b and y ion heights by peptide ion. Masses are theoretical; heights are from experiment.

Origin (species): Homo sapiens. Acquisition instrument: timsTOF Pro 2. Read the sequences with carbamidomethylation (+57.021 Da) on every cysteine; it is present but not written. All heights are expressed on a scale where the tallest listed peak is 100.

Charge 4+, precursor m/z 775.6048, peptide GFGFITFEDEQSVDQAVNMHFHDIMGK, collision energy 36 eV
262.12:35 <b3>; 335.17:22 <y3>
409.19:25 <b4>; 448.26:24 <y4>
522.27:27 <b5>; 558.26:44 <y9++>
563.29:24 <y5>; 623.32:26 <b6>
664.82:29 <y11++>; 700.33:52 <y12++>
700.34:33 <y6>; 764.36:45 <y13++>
770.39:25 <b7>; 821.88:80 <y14++>
847.41:24 <y7>; 871.41:27 <y15++>
899.43:4 <b8>; 914.93:100 <y16++>
978.96:42 <y17++>; 984.47:17 <y8>
1014.46:15 <b9>; 1043.48:28 <y18++>
1100.99:51 <y19++>; 1115.51:16 <y9>
1143.50:27 <b10>; 1165.51:34 <y20++>
1239.05:17 <y21++>; 1271.56:14 <b11>
1289.57:33 <y22++>; 1328.62:10 <y11>
1358.59:21 <b12>

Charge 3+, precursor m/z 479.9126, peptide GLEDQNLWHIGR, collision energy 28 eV
232.14:50 <y2>; 345.22:99 <y3>
391.23:48 <y6++>; 482.28:73 <y4>
569.79:65 <y9++>; 634.31:63 <y10++>
668.36:100 <y5>; 781.45:41 <y6>
895.49:81 <y7>; 1023.55:58 <y8>

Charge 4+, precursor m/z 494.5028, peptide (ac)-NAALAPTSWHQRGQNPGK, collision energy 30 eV
442.74:8 <y8++>; 546.27:92 <b10++>
604.31:100 <y10++>; 610.30:71 <b11++>
768.39:51 <b8>; 874.45:53 <y16++>

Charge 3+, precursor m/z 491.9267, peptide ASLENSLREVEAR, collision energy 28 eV
246.16:5 <y2>; 302.16:6 <y5++>
375.20:6 <y3>; 380.21:5 <y6++>
401.20:5 <b4>; 436.75:3 <y7++>
474.27:7 <y4>; 480.27:12 <y8++>
515.25:6 <b5>; 537.29:45 <y9++>
601.81:90 <y10++>; 602.28:5 <b6>
603.31:23 <y5>; 650.33:7 <b12++>
658.35:100 <y11++>; 701.87:74 <y12++>
715.36:3 <b7>; 759.41:4 <y6>
959.53:2 <y8>; 1000.51:3 <b9>
1073.57:5 <y9>; 1228.62:4 <b11>

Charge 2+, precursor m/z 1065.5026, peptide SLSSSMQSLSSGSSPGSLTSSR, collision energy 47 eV
288.16:97 <b3>; 375.19:80 <b4>
450.23:99 <y4>; 563.31:100 <y5>
593.26:77 <b6>; 650.35:69 <y6>
804.42:69 <y8>; 808.35:64 <b8>
891.45:56 <y9>; 921.43:74 <b9>
1008.47:73 <b10>; 1122.54:72 <y12>
1152.52:48 <b12>; 1209.57:51 <y13>
1239.55:50 <b13>; 1409.69:27 <y15>

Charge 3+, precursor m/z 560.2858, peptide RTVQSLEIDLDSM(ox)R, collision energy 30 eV
258.16:70 <b2>; 357.22:54 <b3>
409.19:35 <y3>; 485.28:61 <b4>
524.21:98 <y4>; 572.32:93 <b5>
637.30:52 <y5>; 685.40:94 <b6>
752.32:100 <y6>; 814.44:21 <b7>
865.41:53 <y7>; 927.53:28 <b8>
994.45:57 <y8>; 1042.55:9 <b9>
1107.54:39 <y9>

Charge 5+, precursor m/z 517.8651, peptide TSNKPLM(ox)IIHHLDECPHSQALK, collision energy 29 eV
260.20:47 <y2>; 331.23:29 <y3>
394.70:52 <b7++>; 431.22:40 <b4>
470.74:55 <y8++>; 528.28:45 <b5>
546.32:53 <y5>; 576.32:57 <b10++>
592.77:48 <y10++>; 641.36:34 <b6>
649.31:100 <y11++>; 683.38:44 <y6>
717.84:37 <y12++>; 758.90:51 <b13++>
780.44:36 <y7>; 786.37:46 <y13++>
901.48:19 <b8>; 972.97:36 <y16++>
1069.51:18 <y9>; 1184.54:42 <y10>
1297.62:45 <y11>

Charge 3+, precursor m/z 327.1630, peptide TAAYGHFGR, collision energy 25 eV
258.64:35 <y4++>; 287.15:50 <y5++>
368.68:31 <y6++>; 379.21:85 <y3>
404.20:58 <y7++>; 464.21:8 <b5>
516.27:48 <y4>; 573.29:100 <y5>
736.35:49 <y6>; 807.39:26 <y7>

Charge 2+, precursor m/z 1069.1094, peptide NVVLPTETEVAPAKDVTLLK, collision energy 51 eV
214.12:51 <b2>; 313.19:63 <b3>
426.27:100 <b4>; 474.33:48 <y4>
523.32:61 <b5>; 573.40:54 <y5>
624.37:40 <b6>; 688.42:50 <y6>
753.41:54 <b7>; 816.52:31 <y7>
854.46:32 <b8>; 887.56:26 <y8>
983.50:40 <b9>; 984.61:53 <y9>
1055.65:71 <y10>; 1082.57:34 <b10>
1153.61:42 <b11>; 1154.71:47 <y11>
1283.76:12 <y12>; 1384.80:29 <y13>

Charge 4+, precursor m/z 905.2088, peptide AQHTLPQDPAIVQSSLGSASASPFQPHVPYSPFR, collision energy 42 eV
551.29:100 <b5>; 700.37:40 <b13++>
865.46:8 <y7>; 891.43:51 <b8>
937.96:67 <y17++>; 966.47:69 <y18++>
1066.53:61 <y20++>; 1074.04:39 <b22++>
1099.57:35 <y9>; 1110.05:67 <y21++>
1174.08:50 <y22++>; 1227.63:56 <y10>

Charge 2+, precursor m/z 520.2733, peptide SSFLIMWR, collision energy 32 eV
322.14:31 <b3>; 361.20:14 <y2>
435.22:16 <b4>; 492.24:13 <y3>
548.31:14 <b5>; 605.32:58 <y4>
679.35:7 <b6>; 718.41:100 <y5>
865.48:20 <y6>; 952.51:11 <y7>

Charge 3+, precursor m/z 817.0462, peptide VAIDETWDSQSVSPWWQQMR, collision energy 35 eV
306.16:44 <y2>; 399.22:37 <b4>
434.22:42 <y3>; 467.72:63 <y6++>
516.25:76 <y7++>; 528.27:40 <b5>
559.76:100 <y8++>; 562.28:58 <y4>
609.30:46 <y9++>; 629.31:21 <b6>
652.81:63 <y10++>; 748.36:30 <y5>
760.36:51 <y12++>; 815.39:9 <b7>
817.87:44 <y13++>; 930.42:23 <b8>
934.44:56 <y6>; 1017.45:12 <b9>
1031.49:96 <y7>; 1118.52:30 <y8>
1145.51:15 <b10>; 1175.53:48 <y19++>
1217.59:39 <y9>; 1232.54:34 <b11>
1304.62:13 <y10>; 1418.64:19 <b13>
1515.70:29 <b14>; 1519.71:4 <y12>

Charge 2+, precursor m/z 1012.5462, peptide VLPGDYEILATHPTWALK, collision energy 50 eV
517.31:30 <y4>; 645.32:35 <b6>
715.41:69 <y6>; 774.37:35 <b7>
852.47:16 <y7>; 887.45:57 <b8>
953.52:100 <y8>; 1000.53:30 <b9>
1024.56:42 <y9>; 1071.57:18 <b10>
1137.64:30 <y10>; 1250.73:25 <y11>
1379.77:41 <y12>

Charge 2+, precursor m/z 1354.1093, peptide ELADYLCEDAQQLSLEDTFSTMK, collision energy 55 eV
278.15:89 <y2>; 379.20:100 <y3>
429.20:61 <b4>; 466.23:48 <y4>
592.26:67 <b5>; 705.35:64 <b6>
714.35:42 <y6>; 829.38:8 <y7>
865.38:37 <b7>; 958.42:69 <y8>
994.42:52 <b8>; 1071.50:81 <y9>
1158.53:47 <y10>; 1180.48:65 <b10>
1308.54:8 <b11>; 1399.68:64 <y12>
1549.68:75 <b13>